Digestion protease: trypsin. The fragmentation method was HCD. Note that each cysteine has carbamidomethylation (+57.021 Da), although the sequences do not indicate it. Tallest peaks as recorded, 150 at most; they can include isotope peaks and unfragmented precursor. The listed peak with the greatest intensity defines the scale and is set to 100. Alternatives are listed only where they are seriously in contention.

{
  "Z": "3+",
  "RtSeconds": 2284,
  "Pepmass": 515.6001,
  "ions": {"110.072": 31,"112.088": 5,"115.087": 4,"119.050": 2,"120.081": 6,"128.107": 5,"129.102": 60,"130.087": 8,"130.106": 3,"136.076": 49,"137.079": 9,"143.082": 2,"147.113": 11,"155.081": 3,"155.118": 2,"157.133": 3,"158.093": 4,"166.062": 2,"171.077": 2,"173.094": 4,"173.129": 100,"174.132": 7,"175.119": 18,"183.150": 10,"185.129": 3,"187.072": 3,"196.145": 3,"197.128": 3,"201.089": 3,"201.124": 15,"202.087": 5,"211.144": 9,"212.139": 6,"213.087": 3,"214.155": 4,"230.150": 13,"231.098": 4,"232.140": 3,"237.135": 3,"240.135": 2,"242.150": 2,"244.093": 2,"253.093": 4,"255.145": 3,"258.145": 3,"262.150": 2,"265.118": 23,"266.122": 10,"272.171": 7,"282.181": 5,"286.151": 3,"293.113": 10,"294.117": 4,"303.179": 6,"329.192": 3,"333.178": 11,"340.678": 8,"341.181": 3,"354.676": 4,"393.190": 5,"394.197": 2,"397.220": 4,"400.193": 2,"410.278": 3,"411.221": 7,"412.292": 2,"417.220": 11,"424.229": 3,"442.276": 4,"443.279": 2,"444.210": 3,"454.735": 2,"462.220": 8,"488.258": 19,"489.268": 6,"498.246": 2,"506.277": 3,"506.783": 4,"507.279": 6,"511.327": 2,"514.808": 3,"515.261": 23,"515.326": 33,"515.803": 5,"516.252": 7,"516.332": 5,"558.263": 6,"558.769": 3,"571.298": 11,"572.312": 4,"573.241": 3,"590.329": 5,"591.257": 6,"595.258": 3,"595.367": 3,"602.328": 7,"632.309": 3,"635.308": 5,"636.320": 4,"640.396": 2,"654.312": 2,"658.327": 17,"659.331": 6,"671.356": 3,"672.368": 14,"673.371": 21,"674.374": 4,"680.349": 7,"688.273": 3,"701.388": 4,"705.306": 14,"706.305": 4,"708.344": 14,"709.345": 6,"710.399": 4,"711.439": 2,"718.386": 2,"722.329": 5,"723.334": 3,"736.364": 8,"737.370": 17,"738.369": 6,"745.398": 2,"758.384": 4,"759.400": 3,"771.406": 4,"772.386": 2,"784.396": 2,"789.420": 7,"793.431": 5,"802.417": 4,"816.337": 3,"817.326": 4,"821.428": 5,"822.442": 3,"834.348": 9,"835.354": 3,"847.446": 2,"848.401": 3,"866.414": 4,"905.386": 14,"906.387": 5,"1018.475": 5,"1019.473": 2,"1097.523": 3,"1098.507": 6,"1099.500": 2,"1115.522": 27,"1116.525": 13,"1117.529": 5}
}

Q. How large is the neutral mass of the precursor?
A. It comes to 1543.778 Da, via (m/z − 1.00728) × 3.

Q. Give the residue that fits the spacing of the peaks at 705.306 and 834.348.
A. Here the gap is 129.042, a match for glutamate (E) with its residue mass of 129.043.

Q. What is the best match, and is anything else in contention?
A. SLTKPLAENEEGEK
Est. probability: 99%
Could also be: none in contention

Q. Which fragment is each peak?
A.
173.129,a2
129.102,y1-H2O
1115.522,y10
201.124,b2
705.306,y6
905.386,y8
1116.525,y10 13C
147.113,y1
333.178,y3
834.348,y7
130.087,y1-NH3
462.220,y4
174.132,a2 13C
411.221,int PLAE
591.257,y5
558.263,y10 2+
906.387,y8 13C
1018.475,y9
282.181,int PLA
1117.529,y10 13C2
706.305,y6 13C
817.326,y7-NH3
444.210,y4-H2O
688.273,y6-NH3
558.769,y10 2+ 13C
816.337,y7-H2O
835.354,y7 13C
258.145,y2-H2O
130.106,y1-H2O 13C
410.278,int KPLA
711.439,b7
654.312,int PLAENE
1019.473,y9 13C

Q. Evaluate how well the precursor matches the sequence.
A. The error is +3.6 ppm relative to the theoretical m/z of 515.5983.